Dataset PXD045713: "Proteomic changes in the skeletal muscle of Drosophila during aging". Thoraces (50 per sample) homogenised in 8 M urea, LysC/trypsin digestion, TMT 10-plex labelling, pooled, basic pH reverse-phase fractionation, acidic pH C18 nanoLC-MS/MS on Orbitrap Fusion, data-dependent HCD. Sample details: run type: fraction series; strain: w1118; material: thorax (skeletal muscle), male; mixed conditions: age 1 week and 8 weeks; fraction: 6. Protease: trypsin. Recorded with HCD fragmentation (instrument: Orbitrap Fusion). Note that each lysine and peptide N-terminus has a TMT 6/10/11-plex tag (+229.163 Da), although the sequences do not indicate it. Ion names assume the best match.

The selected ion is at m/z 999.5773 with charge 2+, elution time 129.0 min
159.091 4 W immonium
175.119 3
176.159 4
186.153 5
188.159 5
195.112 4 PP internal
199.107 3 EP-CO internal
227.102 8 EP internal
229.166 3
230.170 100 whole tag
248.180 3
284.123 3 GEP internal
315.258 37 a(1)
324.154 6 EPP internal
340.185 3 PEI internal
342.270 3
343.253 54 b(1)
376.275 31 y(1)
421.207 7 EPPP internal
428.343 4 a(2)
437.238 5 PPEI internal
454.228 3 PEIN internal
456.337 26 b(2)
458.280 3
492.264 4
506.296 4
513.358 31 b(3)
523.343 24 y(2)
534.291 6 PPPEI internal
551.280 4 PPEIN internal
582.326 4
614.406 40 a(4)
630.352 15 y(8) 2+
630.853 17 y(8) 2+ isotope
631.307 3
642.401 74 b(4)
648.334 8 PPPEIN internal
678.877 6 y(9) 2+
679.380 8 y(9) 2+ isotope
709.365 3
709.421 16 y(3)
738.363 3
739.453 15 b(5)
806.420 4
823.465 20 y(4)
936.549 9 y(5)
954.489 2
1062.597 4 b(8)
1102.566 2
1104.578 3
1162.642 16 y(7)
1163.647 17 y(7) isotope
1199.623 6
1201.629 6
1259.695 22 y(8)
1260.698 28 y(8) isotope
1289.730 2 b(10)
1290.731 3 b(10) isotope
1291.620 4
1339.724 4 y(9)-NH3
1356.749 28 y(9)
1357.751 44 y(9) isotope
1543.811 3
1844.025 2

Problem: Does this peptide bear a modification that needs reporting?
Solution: No, there is none to report.

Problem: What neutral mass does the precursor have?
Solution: M = (m/z − 1.00728) × 2 = 1997.140 Da.

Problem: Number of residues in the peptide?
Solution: 13 amino acid residues.

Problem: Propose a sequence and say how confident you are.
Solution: ILGEPPPEINWFK
Posterior probability: 99%

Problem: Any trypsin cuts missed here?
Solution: No.